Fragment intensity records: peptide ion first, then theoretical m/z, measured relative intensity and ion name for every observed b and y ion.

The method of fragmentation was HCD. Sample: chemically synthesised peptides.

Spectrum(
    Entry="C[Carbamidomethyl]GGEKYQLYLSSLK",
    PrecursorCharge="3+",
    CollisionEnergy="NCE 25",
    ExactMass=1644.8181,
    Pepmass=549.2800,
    ms2=[(147.113, 191, "y1"), (218.059, 149, "b2"), (260.197, 53, "y2"), (275.081, 40, "b3"), (355.708, 157, "y6++"), (404.123, 44, "b4"), (412.174, 243, "b7++"), (434.261, 397, "y4"), (468.716, 281, "b8++"), (547.345, 590, "y5"), (550.247, 145, "b9++"), (621.858, 58, "y10++"), (695.282, 69, "b6"), (710.408, 1000, "y6"), (714.890, 500, "y12++"), (743.401, 712, "y13++"), (823.340, 176, "b7"), (823.492, 420, "y7"), (936.424, 210, "b8"), (951.551, 48, "y8"), (1099.488, 51, "b9"), (1114.614, 48, "y9")]
)

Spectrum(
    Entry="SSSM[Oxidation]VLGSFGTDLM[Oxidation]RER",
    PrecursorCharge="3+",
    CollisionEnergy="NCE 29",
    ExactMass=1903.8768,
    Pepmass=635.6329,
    ms2=[(175.071, 64, "b2"), (175.119, 63, "y1"), (262.103, 31, "b3"), (304.153, 11, "y4++"), (304.162, 11, "y2"), (360.695, 38, "y5++"), (409.139, 74, "b4"), (497.243, 36, "y8++"), (508.207, 54, "b5"), (570.777, 42, "y9++"), (614.293, 286, "y10++"), (642.804, 869, "y11++"), (678.313, 13, "b7"), (699.346, 1000, "y12++"), (720.382, 32, "y5"), (748.880, 636, "y13++"), (822.398, 152, "y14++"), (865.914, 168, "y15++"), (909.430, 16, "y16++")]
)

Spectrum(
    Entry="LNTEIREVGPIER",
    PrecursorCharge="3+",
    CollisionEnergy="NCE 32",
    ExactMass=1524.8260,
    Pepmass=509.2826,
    ms2=[(175.119, 117, "y1"), (228.134, 122, "b2"), (257.653, 68, "y4++"), (286.164, 20, "y5++"), (304.162, 30, "y2"), (329.182, 16, "b3"), (417.246, 33, "y3"), (478.264, 51, "b8++"), (478.270, 51, "y8++"), (514.298, 96, "y4"), (534.812, 423, "y9++"), (571.320, 203, "y5"), (599.333, 189, "y10++"), (649.857, 1000, "y11++"), (670.388, 48, "y6"), (706.878, 953, "y12++"), (799.431, 41, "y7"), (856.452, 17, "b7")]
)

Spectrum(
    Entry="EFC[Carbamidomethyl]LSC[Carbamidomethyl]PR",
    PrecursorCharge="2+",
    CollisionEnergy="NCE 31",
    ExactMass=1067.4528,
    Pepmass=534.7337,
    ms2=[(175.119, 49, "y1"), (272.172, 192, "y2"), (277.118, 44, "b2"), (396.678, 73, "y6++"), (432.202, 218, "y3"), (437.149, 60, "b3"), (519.234, 1000, "y4"), (632.318, 604, "y5"), (792.349, 516, "y6"), (939.418, 11, "y7")]
)

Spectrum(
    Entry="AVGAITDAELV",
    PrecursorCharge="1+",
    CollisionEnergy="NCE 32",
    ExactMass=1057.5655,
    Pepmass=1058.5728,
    ms2=[(171.113, 127, "b2"), (228.134, 577, "b3"), (231.170, 65, "y2"), (299.171, 1000, "b4"), (412.255, 210, "b5"), (513.303, 142, "b6"), (628.330, 126, "b7"), (699.367, 117, "b8"), (828.410, 118, "b9")]
)

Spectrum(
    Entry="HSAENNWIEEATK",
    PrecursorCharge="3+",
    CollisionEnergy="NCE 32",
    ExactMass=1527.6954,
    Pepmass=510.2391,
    ms2=[(147.113, 245, "y1"), (225.098, 211, "b2"), (248.160, 257, "y2"), (296.135, 101, "b3"), (319.198, 264, "y3"), (327.136, 23, "b6++"), (345.687, 17, "y6++"), (420.175, 23, "b7++"), (425.178, 189, "b4"), (448.240, 246, "y4"), (539.221, 318, "b5"), (577.283, 982, "y5"), (653.264, 901, "b6"), (690.367, 1000, "y6"), (839.343, 145, "b7"), (876.446, 113, "y7")]
)

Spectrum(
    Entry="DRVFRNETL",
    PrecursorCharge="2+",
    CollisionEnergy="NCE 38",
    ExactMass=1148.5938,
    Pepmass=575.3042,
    ms2=[(132.102, 159, "y1"), (233.150, 181, "y2"), (272.135, 133, "b2"), (337.690, 155, "b5++"), (371.204, 62, "b3"), (394.712, 99, "b6++"), (459.233, 232, "b7++"), (509.757, 133, "b8++"), (517.791, 1000, "y8++"), (632.336, 127, "y5"), (674.373, 30, "b5"), (779.405, 238, "y6"), (788.416, 9, "b6"), (878.473, 316, "y7")]
)

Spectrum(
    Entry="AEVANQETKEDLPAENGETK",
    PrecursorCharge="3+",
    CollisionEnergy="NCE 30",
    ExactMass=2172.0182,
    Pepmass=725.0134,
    ms2=[(147.113, 47, "y1"), (201.087, 517, "b2"), (248.160, 126, "y2"), (300.155, 190, "b3"), (371.193, 60, "b4"), (423.204, 643, "y8++"), (434.225, 63, "y4"), (479.746, 29, "y9++"), (485.235, 27, "b5"), (486.243, 32, "b9++"), (548.267, 102, "y5"), (608.278, 83, "b11++"), (613.294, 27, "b6"), (665.828, 18, "y12++"), (677.310, 125, "y6"), (713.346, 30, "b13++"), (716.352, 96, "y13++"), (742.337, 29, "b7"), (748.347, 184, "y7"), (780.873, 29, "y14++"), (843.384, 26, "b8"), (844.902, 37, "y15++"), (845.400, 1000, "y8"), (901.924, 132, "y16++"), (937.442, 242, "y17++"), (958.484, 108, "y9"), (971.479, 14, "b9"), (986.977, 222, "y18++"), (1073.511, 61, "y10"), (1100.522, 21, "b10"), (1202.554, 49, "y11"), (1215.549, 199, "b11"), (1328.633, 70, "b12"), (1330.649, 24, "y12"), (1431.696, 24, "y13")]
)